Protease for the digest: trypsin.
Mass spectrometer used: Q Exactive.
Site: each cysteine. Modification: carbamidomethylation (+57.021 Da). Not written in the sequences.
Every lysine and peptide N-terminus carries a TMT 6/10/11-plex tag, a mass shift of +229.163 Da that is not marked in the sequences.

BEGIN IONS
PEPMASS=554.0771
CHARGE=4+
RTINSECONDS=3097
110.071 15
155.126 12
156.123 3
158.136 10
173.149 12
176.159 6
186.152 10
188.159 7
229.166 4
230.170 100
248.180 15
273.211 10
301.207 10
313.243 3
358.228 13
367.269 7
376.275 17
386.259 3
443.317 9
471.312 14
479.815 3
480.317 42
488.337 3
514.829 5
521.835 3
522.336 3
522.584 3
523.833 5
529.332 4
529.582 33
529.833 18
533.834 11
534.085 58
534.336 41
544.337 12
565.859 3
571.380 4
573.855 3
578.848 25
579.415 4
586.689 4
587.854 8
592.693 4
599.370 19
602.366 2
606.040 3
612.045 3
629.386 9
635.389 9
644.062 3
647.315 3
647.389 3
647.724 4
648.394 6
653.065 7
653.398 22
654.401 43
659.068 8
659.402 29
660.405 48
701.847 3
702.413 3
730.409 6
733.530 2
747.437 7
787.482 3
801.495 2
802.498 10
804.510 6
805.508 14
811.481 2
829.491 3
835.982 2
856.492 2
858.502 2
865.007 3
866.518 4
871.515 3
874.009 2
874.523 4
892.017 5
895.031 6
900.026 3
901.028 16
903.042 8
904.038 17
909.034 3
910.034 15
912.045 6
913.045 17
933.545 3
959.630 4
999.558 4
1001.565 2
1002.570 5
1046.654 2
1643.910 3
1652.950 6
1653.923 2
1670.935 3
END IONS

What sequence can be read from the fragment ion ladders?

Precursor m/z 554.0771 at 4+ works out to 2212.279 Da neutral mass.

The y ladder begins at 19.018 (water plus a proton) and is read from the C-terminus:
y1 376.275: +357.257 = K(+229.16)
y2 733.530: +357.255 = K(+229.16)
y4 959.630: +226.100 = tentatively E + P, order unknown
Spacing between the final y ion and MH+: 1253.66 = unidentified residues

b fragments, read from the N-terminus, starting with one proton (1.007):
b1 301.207: +300.200 = A with the terminal +229.16
b2 358.228: +57.021 = G
b3 471.312: +113.084 = L/I
b4 599.370: +128.058 = Q
b5 730.409: +131.039 = M

Given the precursor mass, the b ion at 730.409 and the y ion at 959.630 break bonds that are 524.25 apart: unidentified residues

From these steps alone: AGLQM[524.25 Da][226.100 Da]KK. L = Leu or Ile.

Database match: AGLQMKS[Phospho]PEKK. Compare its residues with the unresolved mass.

524.25 = K[TMT6plex]S[Phospho] (calculated 524.256)
226.100 = PE (calculated 226.095)
Calculated mass 2212.283 Da; observed 2212.279 Da.

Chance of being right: 99%
Identified fragments: 230.17 [intact tag]; 273.21 [a1]; 301.21 [b1]; 358.23 [b2]; 367.27 [y2++]; 376.28 [y1]; 443.32 [a3]; 471.31 [b3]; 480.32 [y4++]; 514.83 [y5-H3PO4++]; 529.58 [p-H3PO4++++]; 529.83 [p-H3PO4++++ 13C]; 544.34 [b6++]; 578.85 [b7-H3PO4++]; 599.37 [b4]; 702.41 [a5]; 730.41 [b5]; 733.53 [y2]; 959.63 [y4]